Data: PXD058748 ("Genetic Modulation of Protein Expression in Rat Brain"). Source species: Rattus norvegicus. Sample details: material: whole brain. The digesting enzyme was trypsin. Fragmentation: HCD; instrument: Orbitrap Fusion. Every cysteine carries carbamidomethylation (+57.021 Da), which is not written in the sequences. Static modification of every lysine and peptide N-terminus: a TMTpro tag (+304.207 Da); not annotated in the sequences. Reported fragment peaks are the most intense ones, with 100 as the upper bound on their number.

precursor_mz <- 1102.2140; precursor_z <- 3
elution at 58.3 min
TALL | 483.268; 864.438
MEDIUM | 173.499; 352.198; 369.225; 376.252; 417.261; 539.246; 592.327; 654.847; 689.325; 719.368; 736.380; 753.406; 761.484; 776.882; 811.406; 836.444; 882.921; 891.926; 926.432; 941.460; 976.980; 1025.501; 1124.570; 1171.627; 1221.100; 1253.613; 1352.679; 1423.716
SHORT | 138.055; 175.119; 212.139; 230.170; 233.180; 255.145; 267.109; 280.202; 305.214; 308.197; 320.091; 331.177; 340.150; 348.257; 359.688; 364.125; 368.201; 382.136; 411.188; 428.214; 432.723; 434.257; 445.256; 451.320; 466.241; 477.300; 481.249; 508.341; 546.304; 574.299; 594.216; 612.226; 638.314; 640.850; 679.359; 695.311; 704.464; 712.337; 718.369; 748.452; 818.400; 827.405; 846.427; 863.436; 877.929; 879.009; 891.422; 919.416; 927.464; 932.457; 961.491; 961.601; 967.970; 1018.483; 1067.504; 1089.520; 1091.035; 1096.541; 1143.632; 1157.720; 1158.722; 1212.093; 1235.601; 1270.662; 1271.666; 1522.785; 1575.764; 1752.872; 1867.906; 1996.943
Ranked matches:
* ATDSGQPPLHEDTEVAVEVVDVNDNPPR 0.99
PTMs: only the fixed ones | Monoisotopic mass: 3303.6180 Da | Intensity explained: 75% | Bonds covered: 24 of 27 | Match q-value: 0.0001 | Measured neutral mass: 3303.620 Da
Fragment matches: {"y1+": 175.119, "y3+": 369.225, "y4+": 483.268, "y6+": 712.337, "y7+": 811.406, "y8+": 926.432, "y9+": 1025.501, "y10+": 1124.570, "y11+": 1253.613, "y12+": 1352.679, "y13+": 1423.716, "y14+": 1522.785, "y16+": 1752.872, "y17+": 1867.906, "y18+": 1996.943, "y19++": 1067.504, "y22++": 1221.100, "b1+": 376.252, "b2+": 477.300, "b3+": 592.327, "b4+": 679.359, "b5+": 736.380, "b6+": 864.438, "b7+": 961.491, "b9+": 1171.627, "b10++": 654.847, "b11++": 719.368, "b12++": 776.882, "b13++": 827.405, "b14++": 891.926, "b15++": 941.460, "b16++": 976.980, "b18++": 1091.035, "y2-NH3+": 255.145, "y3-NH3+": 352.198, "y4-NH3+": 466.241, "y6-NH3+": 695.311, "y11-H2O+": 1235.601, "y22-H2O++": 1212.093, "b5-H2O+": 718.369, "b6-H2O+": 846.427, "b13-H2O++": 818.400, "b14-H2O++": 882.921, "b15-H2O++": 932.457, "b16-H2O++": 967.970, "a1+": 348.257, "a6+": 836.444, "a9+": 1143.632, "prec-NH3+++": 1096.541, "int. HE": 267.109, "int. PPL": 308.197, "int. HED-H2O": 364.125, "int. HED": 382.136, "int. VDVN": 428.214, "int. PPLH": 445.256, "int. PPLHE": 574.299, "int. PPLHED": 689.325, "whole tag": 305.214}